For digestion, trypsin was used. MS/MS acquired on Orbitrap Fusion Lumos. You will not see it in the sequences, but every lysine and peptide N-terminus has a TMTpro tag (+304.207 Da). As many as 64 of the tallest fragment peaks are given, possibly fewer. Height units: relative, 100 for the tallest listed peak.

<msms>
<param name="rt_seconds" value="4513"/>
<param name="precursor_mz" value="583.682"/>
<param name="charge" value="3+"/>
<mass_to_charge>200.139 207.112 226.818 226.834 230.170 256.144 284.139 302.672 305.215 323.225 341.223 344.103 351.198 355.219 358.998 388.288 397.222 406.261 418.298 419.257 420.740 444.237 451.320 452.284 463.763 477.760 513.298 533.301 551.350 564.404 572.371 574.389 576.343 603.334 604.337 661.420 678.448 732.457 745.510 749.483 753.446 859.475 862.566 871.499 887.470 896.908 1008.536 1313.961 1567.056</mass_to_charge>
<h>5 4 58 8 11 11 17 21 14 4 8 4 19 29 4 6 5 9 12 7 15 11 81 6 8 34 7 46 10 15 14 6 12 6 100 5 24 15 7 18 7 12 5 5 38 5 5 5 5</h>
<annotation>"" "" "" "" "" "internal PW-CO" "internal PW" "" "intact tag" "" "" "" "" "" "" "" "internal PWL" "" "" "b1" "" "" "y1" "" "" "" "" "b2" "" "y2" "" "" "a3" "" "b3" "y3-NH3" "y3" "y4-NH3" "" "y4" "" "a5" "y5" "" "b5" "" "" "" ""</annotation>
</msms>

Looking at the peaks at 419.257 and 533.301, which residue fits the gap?
The gap comes to 114.044. The residue that fits is asparagine (N), residue mass 114.043.

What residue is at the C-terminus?
Lysine, K.

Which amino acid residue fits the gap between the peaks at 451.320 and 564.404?
The two peaks differ by 113.084; this matches leucine or isoleucine (L/I), residue mass 113.084.

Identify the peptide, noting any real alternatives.
NNAPWLANIK, very strong, 99%

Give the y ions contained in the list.
y1, y2, y3, y4 and y5.

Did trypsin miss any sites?
There are none.